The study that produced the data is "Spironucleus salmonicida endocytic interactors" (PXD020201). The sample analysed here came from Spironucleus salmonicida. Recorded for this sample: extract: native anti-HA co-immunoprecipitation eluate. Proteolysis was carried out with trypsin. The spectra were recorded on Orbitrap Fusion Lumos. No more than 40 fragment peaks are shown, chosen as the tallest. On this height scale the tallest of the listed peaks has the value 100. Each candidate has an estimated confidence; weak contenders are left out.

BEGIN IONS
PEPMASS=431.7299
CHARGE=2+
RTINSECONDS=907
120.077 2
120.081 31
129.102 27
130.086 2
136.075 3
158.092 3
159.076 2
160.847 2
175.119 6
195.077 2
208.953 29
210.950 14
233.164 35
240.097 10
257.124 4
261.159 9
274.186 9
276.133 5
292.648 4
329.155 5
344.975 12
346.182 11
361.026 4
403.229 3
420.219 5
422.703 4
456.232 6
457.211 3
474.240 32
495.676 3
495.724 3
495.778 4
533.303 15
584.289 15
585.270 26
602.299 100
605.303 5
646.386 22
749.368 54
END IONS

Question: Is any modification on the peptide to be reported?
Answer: No modifications to list.

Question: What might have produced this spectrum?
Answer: IFQQNGR
Assignment confidence: confident
Runners-up: nothing close

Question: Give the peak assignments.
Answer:
175.119 y_1 +R
346.182 y_3 +NG
474.240 y_4 +Q
602.299 y_5 +Q
749.368 y_6 +F
261.159 b_2 +IF
158.092 y_1-NH3
329.155 y_3-NH3
456.232 y_4-H2O
457.211 y_4-NH3
585.270 y_5-NH3
233.164 a_2
257.124 QQ internal
276.133 FQ internal
120.081 F immonium

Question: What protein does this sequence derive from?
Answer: Uncharacterized protein (SS50377_14753, V6LN97), residues 593 to 599.

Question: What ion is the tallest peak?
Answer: m/z: 602.299 | Ion: y_5 | Description: the last 5 residues (QQNGR), charge 1+

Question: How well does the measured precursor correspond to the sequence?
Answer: The calculated m/z is 431.7301, so the error is -0.5 ppm.

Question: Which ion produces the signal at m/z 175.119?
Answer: m/z 175.119: y_1, the last residue (R), charge 1+.